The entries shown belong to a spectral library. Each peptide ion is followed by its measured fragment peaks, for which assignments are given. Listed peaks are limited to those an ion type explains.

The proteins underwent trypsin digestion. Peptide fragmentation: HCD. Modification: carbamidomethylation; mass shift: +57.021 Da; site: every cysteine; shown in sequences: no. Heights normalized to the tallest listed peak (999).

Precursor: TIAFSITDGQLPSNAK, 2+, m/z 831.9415
101.072 140 immonium Q
120.081 646 immonium F
129.103 241 y1-H2O
130.086 141 y1-NH3
147.113 341 y1
185.092 94 internal PS
185.128 107 internal IA
187.144 751 a2
191.118 120 internal AF-CO
201.124 107 y2-NH3
215.139 691 b2
219.112 130 internal AF
286.176 399 b3
417.197 133 internal SITD
498.263 84 y5-H2O
499.250 106 y5-NH3
516.278 999 y5
629.361 113 y6
814.442 200 y8
929.473 120 y9
1030.517 350 y10
1143.593 122 y11
1230.636 147 y12
Assignment confidence: high, 99%

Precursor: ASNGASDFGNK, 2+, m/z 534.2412
120.081 290 immonium F
129.102 999 y1-H2O
130.086 264 y1-NH3
131.082 303 a2
147.113 576 y1
159.077 258 b2
313.114 142 b4-NH3
318.178 190 y3
465.247 283 y4
667.307 366 y6
795.371 341 y8
909.404 199 y9
Assignment confidence: high, 99%

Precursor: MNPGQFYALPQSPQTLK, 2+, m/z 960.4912
101.071 82 immonium Q
104.054 72 immonium M
120.081 127 immonium F
129.103 72 y1-H2O
136.076 85 immonium Y
147.113 106 y1
155.082 68 internal PG
226.119 65 internal PQ
246.092 122 b2
283.140 567 internal PGQ
430.209 161 internal PGQF
586.358 260 y5
593.272 93 internal PGQFY
664.308 151 internal PGQFYA
673.391 127 y6
837.948 82 y15^2+
898.501 999 y8
1011.592 187 y9
1082.623 241 y10
1245.682 162 y11
1392.751 151 y12
Assignment confidence: high, 99%

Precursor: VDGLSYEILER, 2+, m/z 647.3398
136.076 601 immonium Y
175.119 501 y1
187.108 247 a2
215.103 299 b2
240.135 156 internal GLS-H2O
258.145 150 internal GLS
272.124 653 b3
530.326 168 y4
659.372 225 y5
822.443 341 y6
909.468 999 y7
1079.577 319 y9
1194.598 172 y10
Assignment confidence: high, 99%

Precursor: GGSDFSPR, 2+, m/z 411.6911
115.050 314 b2
117.066 45 internal GS-CO
120.081 321 immonium F
127.050 51 internal GS-H2O
145.061 58 internal GS
158.092 43 y1-NH3
174.088 63 a3
175.072 117 internal SD-CO
175.119 219 y1
184.071 90 b3-H2O
185.056 111 internal SD-H2O
202.082 121 b3
203.066 188 internal SD
235.108 51 internal FS
255.146 186 y2-NH3
272.172 348 y2
299.099 132 b4-H2O
345.663 53 y6-H2O^2+
359.204 653 y3
374.174 154 y7-H2O^2+
488.263 50 y4-H2O
506.273 999 y4
621.299 378 y5
708.329 113 y6
Assignment confidence: high, 99%